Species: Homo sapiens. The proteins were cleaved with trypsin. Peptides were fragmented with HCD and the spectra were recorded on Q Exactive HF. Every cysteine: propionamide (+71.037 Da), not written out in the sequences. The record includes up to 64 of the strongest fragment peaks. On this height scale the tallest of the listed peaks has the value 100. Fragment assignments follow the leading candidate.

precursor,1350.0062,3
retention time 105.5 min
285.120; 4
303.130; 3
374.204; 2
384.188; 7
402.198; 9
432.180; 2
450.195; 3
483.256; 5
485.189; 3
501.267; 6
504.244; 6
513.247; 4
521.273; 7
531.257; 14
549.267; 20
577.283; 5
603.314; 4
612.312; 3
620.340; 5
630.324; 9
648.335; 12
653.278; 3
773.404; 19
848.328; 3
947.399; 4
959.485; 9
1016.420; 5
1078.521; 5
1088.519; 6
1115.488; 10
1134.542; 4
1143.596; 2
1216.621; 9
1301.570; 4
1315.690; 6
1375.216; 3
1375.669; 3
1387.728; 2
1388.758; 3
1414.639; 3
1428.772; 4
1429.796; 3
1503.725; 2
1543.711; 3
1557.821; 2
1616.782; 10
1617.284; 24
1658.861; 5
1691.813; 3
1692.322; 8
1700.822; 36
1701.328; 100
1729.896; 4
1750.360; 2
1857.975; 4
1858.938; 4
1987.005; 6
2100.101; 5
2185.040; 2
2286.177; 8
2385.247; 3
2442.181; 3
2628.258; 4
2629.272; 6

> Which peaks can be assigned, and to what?
1701.328 y29(2+) 13C, 1700.822 y29(2+), 1617.284 y27(2+) 13C, 549.267 b6, 773.404 y7, 531.257 b6-H2O, 648.335 b7, 1616.782 y27(2+), 630.324 b7-H2O, 959.485 y8, 1216.621 y10, 2286.177 y19, 1692.322 y29-NH3(2+), 521.273 a6, 1315.690 y11, 1987.005 y17, 1088.519 y9, 577.283 y5, 620.340 a7, 2100.101 y18, 1658.861 y14, 1729.896 y15, 1857.975 y16, 1428.772 y12, 485.189 int(PEEE), 1691.813 y29-H2O(2+), 303.130 int(SGSA), 653.278 int(PAPEEE), 2385.247 y20, 1750.360 y30(2+), 1557.821 y13, 1143.596 y19(2+), 1503.725 y25(2+)

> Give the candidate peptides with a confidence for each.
{"VFSGSAVPAPEEESFEVWLEQATEIVKEWPVTEAEK": "99%"}

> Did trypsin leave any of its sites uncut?
Yes; the enzyme missed 1, after K27.

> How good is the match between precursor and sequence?
Against the calculated m/z of 1349.9965, the error is +7.2 ppm.

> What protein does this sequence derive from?
Paraneoplastic antigen Ma2 (PNMA2, Q9UL42), residues 167 to 202.